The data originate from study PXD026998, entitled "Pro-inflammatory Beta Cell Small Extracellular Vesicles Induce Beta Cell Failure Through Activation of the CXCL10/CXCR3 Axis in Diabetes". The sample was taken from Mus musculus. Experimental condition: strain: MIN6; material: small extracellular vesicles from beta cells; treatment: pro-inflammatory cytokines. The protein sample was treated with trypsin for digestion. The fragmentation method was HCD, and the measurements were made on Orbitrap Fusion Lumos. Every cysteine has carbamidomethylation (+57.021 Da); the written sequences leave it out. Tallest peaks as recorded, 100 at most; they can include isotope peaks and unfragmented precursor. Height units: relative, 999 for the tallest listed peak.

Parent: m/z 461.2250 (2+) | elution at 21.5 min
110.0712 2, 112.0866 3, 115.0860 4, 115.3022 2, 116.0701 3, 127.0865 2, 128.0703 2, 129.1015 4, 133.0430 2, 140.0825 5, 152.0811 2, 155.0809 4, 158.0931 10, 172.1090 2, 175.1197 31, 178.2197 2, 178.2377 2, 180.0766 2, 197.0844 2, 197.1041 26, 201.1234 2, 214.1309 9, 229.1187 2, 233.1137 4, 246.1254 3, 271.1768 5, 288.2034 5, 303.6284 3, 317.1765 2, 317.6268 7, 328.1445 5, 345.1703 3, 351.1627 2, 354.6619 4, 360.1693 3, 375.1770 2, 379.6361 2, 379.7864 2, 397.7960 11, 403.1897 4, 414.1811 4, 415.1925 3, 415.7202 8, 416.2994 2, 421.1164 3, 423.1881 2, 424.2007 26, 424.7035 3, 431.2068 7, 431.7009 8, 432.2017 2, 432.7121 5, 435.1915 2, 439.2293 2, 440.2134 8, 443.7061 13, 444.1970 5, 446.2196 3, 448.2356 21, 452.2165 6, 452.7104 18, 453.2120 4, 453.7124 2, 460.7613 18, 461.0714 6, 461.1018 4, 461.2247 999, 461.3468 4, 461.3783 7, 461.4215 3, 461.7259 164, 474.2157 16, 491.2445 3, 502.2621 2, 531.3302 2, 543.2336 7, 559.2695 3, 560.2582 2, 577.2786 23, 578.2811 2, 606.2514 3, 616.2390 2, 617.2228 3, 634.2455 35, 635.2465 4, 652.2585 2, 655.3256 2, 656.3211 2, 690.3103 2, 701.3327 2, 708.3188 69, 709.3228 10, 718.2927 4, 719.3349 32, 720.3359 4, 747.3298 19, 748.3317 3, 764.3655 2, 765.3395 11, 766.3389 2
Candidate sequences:
1) GRMECIR (prob. 0.99)
PTMs: only the fixed ones
Molecular formula: C35H64N14O11S2
Precursor error: +3.7 ppm
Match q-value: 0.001
Observed mass: 920.435 Da
Peak identities: 112.0866 -> imm(R-NH3); 133.0430 -> imm(C(cam)); 158.0931 -> y1-NH3; 175.1197 -> y1; 197.1041 -> b2-NH3; 214.1309 -> b2; 271.1768 -> y2-NH3; 288.2034 -> y2; 317.1765 -> a3; 317.6268 -> b5 2+; 328.1445 -> b3-NH3; 345.1703 -> b3; 354.6619 -> y5 2+; 424.2007 -> y6-NH3 2+; 424.7035 -> y6-NH3 2+ 13C; 431.2068 -> y3-NH3; 432.7121 -> y6 2+; 446.2196 -> a4; 448.2356 -> y3; 452.2165 -> precursor-H2O 2+; 452.7104 -> precursor-NH3 2+; 453.2120 -> precursor-NH3 2+ 13C; 453.7124 -> precursor-NH3 2+ 13C2; 461.2247 -> precursor 2+; 474.2157 -> b4; 559.2695 -> y4-H2O; 577.2786 -> y4; 578.2811 -> y4 13C; 606.2514 -> a5; 616.2390 -> b5-H2O; 617.2228 -> b5-NH3; 634.2455 -> b5; 635.2465 -> b5 13C; 690.3103 -> y5-H2O; 708.3188 -> y5; 709.3228 -> y5 13C; 719.3349 -> a6; 720.3359 -> a6 13C; 747.3298 -> b6; 748.3317 -> b6 13C